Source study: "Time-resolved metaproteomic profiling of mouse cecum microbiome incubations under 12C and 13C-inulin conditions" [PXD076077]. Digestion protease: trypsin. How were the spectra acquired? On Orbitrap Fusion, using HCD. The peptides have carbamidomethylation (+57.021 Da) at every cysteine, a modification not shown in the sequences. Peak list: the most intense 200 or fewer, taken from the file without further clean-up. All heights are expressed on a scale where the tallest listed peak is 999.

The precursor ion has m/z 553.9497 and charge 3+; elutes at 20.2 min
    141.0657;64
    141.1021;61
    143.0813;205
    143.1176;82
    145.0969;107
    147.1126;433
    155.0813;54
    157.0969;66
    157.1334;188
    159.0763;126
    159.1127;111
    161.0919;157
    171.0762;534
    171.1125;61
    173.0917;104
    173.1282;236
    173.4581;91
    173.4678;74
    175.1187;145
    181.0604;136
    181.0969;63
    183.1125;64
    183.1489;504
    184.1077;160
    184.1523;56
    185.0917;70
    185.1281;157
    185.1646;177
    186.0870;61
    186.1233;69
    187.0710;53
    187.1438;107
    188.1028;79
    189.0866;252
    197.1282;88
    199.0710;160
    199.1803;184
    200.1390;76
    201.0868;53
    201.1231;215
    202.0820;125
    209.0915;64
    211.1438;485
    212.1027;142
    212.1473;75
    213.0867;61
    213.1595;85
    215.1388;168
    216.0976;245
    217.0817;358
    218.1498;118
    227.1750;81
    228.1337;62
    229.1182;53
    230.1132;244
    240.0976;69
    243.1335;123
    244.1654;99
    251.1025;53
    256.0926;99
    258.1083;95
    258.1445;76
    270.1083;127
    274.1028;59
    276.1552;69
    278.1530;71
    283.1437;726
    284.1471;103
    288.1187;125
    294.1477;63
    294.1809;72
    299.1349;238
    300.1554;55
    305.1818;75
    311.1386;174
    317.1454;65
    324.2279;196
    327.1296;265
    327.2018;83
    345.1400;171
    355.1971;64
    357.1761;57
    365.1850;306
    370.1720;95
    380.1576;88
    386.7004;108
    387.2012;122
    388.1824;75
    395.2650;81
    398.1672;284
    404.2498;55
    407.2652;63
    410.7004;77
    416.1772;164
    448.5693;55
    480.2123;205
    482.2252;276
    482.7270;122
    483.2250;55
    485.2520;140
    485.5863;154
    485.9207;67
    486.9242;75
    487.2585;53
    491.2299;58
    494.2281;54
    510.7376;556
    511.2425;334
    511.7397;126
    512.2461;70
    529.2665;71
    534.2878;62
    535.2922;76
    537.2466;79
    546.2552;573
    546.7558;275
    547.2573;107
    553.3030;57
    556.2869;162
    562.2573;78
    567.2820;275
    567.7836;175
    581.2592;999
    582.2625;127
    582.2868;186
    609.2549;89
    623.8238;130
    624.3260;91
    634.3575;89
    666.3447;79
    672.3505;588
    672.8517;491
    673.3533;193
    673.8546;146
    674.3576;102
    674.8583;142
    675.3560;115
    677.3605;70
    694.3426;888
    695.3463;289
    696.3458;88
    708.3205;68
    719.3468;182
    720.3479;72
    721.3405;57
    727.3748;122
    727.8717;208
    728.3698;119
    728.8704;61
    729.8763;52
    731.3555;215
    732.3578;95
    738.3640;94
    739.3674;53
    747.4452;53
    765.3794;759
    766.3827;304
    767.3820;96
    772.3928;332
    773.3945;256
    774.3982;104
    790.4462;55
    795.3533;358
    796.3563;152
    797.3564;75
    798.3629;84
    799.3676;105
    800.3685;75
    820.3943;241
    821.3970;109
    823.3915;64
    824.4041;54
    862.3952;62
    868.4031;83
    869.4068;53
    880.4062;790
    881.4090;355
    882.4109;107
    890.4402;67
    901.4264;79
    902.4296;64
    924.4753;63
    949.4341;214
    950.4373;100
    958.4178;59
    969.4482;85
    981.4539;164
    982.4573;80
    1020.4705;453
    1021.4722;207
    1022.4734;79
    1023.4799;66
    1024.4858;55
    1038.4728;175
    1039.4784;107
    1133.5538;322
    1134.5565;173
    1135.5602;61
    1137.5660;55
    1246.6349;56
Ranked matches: {"STQPLLAETHGGYSAK": "99%"}
Monoisotopic mass: 1658.8264 Da
Backbone bonds with an ion: 12 of 15
Neutral mass: 1658.827 Da
Peak annotations:
- y13^2+, 672.3505
- y10^2+, 510.7376
- b2-18, 171.0762
- y13^2+ M+1, 672.8517
- y10, 1020.4705
- y1, 147.1126
- y10^2+ M+1, 511.2425
- y11, 1133.5538
- y11^2+, 567.2820
- b2, 189.0866
- y8, 820.3943
- b3-18, 299.1349
- y2-17, 201.1231
- y9, 949.4341
- y14-17^2+, 727.8717
- y10 M+1, 1021.4722
- internal-PLL, 324.2279
- y13^2+ M+2, 673.3533
- y6, 582.2868
- y7, 719.3468
- y11^2+ M+1, 567.7836
- y11 M+1, 1134.5565
- a2, 161.0919
- y13^2+ M+3, 673.8546
- y12^2+, 623.8238
- y10^2+ M+2, 511.7397
- y14-18^2+, 727.3748
- y14-17^2+ M+1, 728.3698
- y2, 218.1498
- y8 M+1, 821.3970
- y9 M+1, 950.4373
- y12^2+ M+1, 624.3260
- internal-PLLA, 395.2650
- y10 M+2, 1022.4734
- y8^2+, 410.7004
- y2-18, 200.1390
- y3, 305.1818
- y7 M+1, 720.3479
- y10^2+ M+3, 512.2461
- y10 M+3, 1023.4799
- b3, 317.1454
- y14-17^2+ M+2, 728.8704
- y11 M+2, 1135.5602
- y12, 1246.6349
- y13^3+, 448.5693